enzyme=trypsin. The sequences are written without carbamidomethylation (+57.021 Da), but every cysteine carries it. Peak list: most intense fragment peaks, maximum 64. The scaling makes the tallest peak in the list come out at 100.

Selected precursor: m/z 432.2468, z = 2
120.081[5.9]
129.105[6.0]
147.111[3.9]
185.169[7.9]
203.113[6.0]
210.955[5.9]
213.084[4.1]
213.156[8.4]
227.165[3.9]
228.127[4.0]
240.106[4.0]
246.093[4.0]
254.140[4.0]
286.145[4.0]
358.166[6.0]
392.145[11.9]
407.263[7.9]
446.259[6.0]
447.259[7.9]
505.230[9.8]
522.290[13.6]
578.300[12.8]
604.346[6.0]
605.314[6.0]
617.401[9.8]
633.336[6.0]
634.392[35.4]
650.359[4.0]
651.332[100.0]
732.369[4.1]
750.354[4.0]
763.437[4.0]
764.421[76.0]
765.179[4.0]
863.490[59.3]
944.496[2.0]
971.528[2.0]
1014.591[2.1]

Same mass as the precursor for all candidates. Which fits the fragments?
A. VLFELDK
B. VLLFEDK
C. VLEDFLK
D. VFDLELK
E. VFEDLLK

Candidate C. Count of matched b and y ions: 4 for A, 4 for B, 6 for C, 2 for D and 2 for E.

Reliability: secure, 99%
Fragment annotation: 120.081 immonium F | 147.111 y1 | 213.156 b2 | 392.145 internal-EDF | 407.263 y3 | 505.230 internal-LEDF | 522.290 y4 | 633.336 y5-H2O | 651.332 y5 | 764.421 y6